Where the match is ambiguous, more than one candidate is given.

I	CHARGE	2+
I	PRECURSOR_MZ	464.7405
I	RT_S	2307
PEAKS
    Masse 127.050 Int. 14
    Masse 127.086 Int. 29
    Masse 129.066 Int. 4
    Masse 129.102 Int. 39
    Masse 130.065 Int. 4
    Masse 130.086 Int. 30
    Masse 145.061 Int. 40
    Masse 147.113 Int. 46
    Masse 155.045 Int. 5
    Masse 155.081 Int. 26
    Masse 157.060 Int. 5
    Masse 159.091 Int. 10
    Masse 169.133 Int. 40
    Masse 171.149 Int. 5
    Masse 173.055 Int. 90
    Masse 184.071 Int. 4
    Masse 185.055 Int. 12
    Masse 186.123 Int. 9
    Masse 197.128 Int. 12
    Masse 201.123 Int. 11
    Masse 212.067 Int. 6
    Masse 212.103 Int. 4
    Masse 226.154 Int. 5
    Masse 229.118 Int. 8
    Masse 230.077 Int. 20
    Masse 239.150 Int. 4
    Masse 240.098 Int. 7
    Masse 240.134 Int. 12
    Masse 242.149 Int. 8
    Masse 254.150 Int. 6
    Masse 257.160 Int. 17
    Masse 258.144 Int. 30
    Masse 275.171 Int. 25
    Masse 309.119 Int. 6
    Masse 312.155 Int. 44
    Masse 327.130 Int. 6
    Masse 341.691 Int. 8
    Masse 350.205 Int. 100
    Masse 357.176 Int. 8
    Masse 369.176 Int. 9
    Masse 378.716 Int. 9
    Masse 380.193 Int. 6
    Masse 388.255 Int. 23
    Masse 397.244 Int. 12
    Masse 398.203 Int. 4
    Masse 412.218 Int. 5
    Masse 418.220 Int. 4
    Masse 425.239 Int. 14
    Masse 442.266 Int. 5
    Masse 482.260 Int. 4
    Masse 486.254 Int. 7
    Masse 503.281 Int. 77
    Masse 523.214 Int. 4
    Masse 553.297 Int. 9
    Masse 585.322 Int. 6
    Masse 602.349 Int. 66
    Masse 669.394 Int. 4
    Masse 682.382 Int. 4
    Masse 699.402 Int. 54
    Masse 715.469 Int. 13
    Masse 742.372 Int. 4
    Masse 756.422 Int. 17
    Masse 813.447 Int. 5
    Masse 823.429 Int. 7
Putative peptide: N[Deamidated]GGPVDIQK (secure, 99%)
Elemental formula: C39H65N11O15
Order not fixed by the main ion series: none
What each peak is: 147.113 y1 +K | 275.171 y2 +Q | 388.255 y3 +I | 503.281 y4 +D | 602.349 y5 +V | 699.402 y6 +P | 350.205 y6++ | 756.422 y7 +G | 378.716 y7++ | 813.447 y8 +G | 173.055 b2 +N[Deamidated]G | 230.077 b3 +G | 327.130 b4 +P | 129.102 y1-H2O | 130.086 y1-NH3 | 257.160 y2-H2O | 258.144 y2-NH3 | 486.254 y4-NH3 | 585.322 y5-NH3 | 682.382 y6-NH3 | 341.691 y6-NH3++ | 155.045 b2-H2O | 212.067 b3-H2O | 309.119 b4-H2O | 523.214 b6-H2O | 145.061 a2 | 127.086 int(GP-CO) | 155.081 int(GP) | 169.133 int(PV-CO) | 197.128 int(PV) | 201.123 int(DI-CO) | 212.103 int(GGP) | 229.118 int(DI) | 242.149 int(IQ) | 254.150 int(GPV) | 312.155 int(PVD) | 357.176 int(DIQ) | 369.176 int(GPVD) | 425.239 int(PVDI) | 553.297 int(PVDIQ)

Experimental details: Sample organism: Marchantia polymorpha. Digestion protease: trypsin. Recorded with HCD fragmentation (instrument: Orbitrap Exploris 480).